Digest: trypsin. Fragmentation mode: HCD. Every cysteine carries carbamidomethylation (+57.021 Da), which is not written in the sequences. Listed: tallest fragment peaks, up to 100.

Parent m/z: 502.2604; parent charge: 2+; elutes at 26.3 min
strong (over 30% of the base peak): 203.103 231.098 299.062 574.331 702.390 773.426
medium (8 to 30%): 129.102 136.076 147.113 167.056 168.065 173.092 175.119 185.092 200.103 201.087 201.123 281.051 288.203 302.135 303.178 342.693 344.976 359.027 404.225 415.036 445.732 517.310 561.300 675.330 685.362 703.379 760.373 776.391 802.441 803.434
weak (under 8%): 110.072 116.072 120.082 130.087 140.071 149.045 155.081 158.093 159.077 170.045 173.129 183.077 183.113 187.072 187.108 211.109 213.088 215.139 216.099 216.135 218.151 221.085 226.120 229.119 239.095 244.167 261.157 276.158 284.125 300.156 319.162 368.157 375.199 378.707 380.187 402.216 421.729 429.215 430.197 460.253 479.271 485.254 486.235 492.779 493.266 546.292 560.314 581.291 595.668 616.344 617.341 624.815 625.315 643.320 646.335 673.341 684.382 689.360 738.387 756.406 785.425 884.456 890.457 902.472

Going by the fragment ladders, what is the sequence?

A neutral mass of 1002.506 Da follows from the precursor at m/z 502.2604 with charge 2+.

Starting from water plus a proton (19.018), the y series reads from the C-terminus:
y1 175.119: +156.101 = R
y 303.178: +128.059 = possibly Q, or A + G (order not shown)
y 404.225: +101.047 = T
y 517.310: +113.085 = L/I
y 574.331: +57.021 = G
y 702.390: +128.059 = Q
y 773.426: +71.036 = A
y 902.472: +129.046 = E
Difference between MH+ and the last y ion: 101.04 = T

From the N-terminus, the b series, with one proton (1.007) as its origin:
b2 231.098: +230.091 = possibly E + T, or M + V (order not shown)
b3 302.135: +71.037 = A
b4 430.197: +128.062 = Q

Putting the steps together: TEAQGLT{128.059}R. This is not a full sequence. I and L are not distinguished.

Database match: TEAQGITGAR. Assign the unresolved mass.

128.059 Da is GA, whose residues add up to 128.059.
Total: 1002.509 Da calculated, 1002.506 Da from the precursor.

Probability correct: 99%
Fragment assignments:
m/z 175.119: y1 +R
m/z 303.178: y3 +GA
m/z 404.225: y4 +T
m/z 517.310: y5 +I
m/z 574.331: y6 +G
m/z 702.390: y7 +Q
m/z 773.426: y8 +A
m/z 902.472: y9 +E
m/z 231.098: b2 +TE
m/z 302.135: b3 +A
m/z 430.197: b4 +Q
m/z 158.093: y1-NH3
m/z 684.382: y7-H2O
m/z 685.362: y7-NH3
m/z 342.693: y7-H2O++
m/z 756.406: y8-NH3
m/z 378.707: y8-NH3++
m/z 884.456: y9-H2O
m/z 213.088: b2-H2O
m/z 284.125: b3-H2O
m/z 203.103: a2
m/z 159.077: int(TG)
m/z 173.092: int(EA-CO)
m/z 183.077: int(EA-H2O)
m/z 200.103: int(AQ)
m/z 201.087: int(EA)
m/z 215.139: int(IT)